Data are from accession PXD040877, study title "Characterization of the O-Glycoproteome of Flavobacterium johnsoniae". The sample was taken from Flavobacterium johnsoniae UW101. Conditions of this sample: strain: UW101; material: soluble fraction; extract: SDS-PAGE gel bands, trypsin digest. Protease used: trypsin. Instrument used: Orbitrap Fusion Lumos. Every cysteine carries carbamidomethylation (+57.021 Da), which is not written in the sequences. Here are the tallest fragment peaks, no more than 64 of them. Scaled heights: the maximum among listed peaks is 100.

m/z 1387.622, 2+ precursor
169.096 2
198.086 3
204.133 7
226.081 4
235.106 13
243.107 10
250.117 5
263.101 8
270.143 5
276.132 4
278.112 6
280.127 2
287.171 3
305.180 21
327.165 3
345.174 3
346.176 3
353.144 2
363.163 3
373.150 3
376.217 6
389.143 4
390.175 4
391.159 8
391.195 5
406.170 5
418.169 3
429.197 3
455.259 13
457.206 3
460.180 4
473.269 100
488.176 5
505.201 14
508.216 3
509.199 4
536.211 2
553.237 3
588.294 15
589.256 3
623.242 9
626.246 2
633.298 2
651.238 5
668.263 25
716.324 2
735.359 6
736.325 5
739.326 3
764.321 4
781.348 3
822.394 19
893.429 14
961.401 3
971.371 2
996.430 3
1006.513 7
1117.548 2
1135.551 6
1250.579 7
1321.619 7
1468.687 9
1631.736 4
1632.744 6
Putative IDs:
#1 DFQNYLNTFYFADELASFDPATGK [firm]
Theoretical neutral mass: 2773.2548 Da
Explained intensity: 85%
Backbone bonds with an ion: 20 of 23
Residues whose order the peaks leave open: D1-F2, N7-T8, G23-K24
Annotation: [(169.096, "internal PA"), (204.133, "y2"), (235.106, "a2"), (243.107, "internal QN"), (250.117, "internal NY-CO"), (263.101, "b2"), (270.143, "internal PAT"), (276.132, "internal FQ"), (278.112, "internal NY"), (287.171, "y3-H2O"), (305.180, "y3"), (327.165, "internal PATG"), (363.163, "a3"), (373.150, "b3-H2O"), (376.217, "y4"), (390.175, "internal FQN"), (391.159, "b3"), (391.195, "internal NYL"), (406.170, "internal QNY"), (429.197, "internal ADEL"), (455.259, "y5-H2O"), (473.269, "y5"), (488.176, "b4-NH3"), (505.201, "b4"), (553.237, "internal FQNY"), (588.294, "y6"), (651.238, "b5-NH3"), (668.263, "b5"), (735.359, "y7"), (764.321, "b6-NH3"), (781.348, "b6"), (822.394, "y8"), (893.429, "y9"), (996.430, "b8"), (1006.513, "y10"), (1117.548, "y11-H2O"), (1135.551, "y11"), (1250.579, "y12"), (1321.619, "y13"), (1468.687, "y14"), (1631.736, "y15"), (1632.744, "y15+i")]